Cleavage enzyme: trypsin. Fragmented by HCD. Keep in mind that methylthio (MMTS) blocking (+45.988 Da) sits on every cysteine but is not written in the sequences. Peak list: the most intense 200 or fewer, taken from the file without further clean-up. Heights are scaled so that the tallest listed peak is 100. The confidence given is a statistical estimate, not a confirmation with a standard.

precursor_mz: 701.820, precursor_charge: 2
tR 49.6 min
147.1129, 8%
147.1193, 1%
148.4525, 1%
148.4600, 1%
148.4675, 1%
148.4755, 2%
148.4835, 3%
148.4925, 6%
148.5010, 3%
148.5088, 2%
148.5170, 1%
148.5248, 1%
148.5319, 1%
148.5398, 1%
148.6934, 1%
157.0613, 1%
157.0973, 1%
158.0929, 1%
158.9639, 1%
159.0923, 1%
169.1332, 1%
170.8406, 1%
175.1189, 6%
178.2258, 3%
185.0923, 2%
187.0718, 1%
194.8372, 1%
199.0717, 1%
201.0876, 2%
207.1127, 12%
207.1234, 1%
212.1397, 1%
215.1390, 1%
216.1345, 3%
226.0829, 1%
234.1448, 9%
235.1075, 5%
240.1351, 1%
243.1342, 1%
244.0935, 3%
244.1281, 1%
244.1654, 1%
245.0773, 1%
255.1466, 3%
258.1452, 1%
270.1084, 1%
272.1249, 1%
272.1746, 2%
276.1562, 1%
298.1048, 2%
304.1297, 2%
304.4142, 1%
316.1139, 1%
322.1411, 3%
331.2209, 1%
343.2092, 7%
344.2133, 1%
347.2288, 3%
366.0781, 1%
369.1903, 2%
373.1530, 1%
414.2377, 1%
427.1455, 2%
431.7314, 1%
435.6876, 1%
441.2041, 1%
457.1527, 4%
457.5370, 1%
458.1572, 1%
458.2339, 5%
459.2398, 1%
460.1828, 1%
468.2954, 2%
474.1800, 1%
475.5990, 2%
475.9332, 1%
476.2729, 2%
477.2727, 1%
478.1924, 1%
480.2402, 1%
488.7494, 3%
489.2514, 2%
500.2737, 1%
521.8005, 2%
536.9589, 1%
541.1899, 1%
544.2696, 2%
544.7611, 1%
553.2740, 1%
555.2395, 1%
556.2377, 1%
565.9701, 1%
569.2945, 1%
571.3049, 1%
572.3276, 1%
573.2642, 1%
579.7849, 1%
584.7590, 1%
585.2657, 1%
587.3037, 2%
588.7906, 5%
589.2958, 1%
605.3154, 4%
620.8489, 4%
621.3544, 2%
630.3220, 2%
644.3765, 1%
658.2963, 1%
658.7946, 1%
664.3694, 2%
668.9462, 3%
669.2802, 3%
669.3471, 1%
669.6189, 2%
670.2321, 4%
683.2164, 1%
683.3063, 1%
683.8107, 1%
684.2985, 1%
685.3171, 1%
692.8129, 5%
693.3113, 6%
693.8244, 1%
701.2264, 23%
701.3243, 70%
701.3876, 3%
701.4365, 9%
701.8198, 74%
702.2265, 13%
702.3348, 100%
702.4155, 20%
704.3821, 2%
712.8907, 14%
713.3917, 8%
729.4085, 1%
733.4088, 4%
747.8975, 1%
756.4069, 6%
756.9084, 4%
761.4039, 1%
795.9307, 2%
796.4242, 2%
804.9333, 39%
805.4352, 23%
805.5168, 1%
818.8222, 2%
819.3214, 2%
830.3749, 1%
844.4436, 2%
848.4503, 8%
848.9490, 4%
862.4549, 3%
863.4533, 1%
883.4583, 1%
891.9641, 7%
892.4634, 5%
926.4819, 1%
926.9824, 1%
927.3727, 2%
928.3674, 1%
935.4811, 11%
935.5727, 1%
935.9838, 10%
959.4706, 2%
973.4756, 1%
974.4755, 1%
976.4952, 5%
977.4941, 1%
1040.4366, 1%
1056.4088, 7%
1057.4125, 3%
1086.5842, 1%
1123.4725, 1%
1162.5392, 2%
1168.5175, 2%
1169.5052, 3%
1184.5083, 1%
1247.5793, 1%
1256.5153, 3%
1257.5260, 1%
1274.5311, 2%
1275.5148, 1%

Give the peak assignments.
m/z 701.8198: prec++
m/z 234.1448: y2
m/z 147.1129: y1
m/z 1056.4088: b9
m/z 693.3113: prec-NH3++
m/z 692.8129: prec-H2O++
m/z 976.4952: y8
m/z 588.7906: y10++
m/z 605.3154: y5
m/z 670.2321: b6
m/z 733.4088: y6
m/z 1256.5153: b11
m/z 488.7494: y8++
m/z 347.2288: y3
m/z 1169.5052: b10
m/z 862.4549: y7
m/z 216.1345: y2-H2O
m/z 1057.4125: b9 M+1
m/z 844.4436: y7-H2O
m/z 927.3727: b8
m/z 587.3037: y5-H2O
m/z 476.2729: y4
m/z 489.2514: y8++ M+1
m/z 959.4706: y8-NH3
m/z 298.1048: b3
m/z 544.2696: y9-H2O++
m/z 427.1455: b4
m/z 553.2740: y9++
m/z 977.4941: y8 M+1
m/z 589.2958: y10++ M+1
m/z 1257.5260: b11 M+1
m/z 316.1139: internal DAE
m/z 541.1899: b5
m/z 500.2737: internal KEEL
m/z 863.4533: y7 M+1
m/z 270.1084: a3
m/z 480.2402: y8-NH3++
m/z 544.7611: y9-NH3++
m/z 579.7849: y10-H2O++
m/z 431.7314: y7++
m/z 477.2727: y4 M+1
m/z 199.0717: a2

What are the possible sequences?
[-17.0265]-QDAENEKEELSK
Confidence in the match: 0.99
Alternative assignments: none close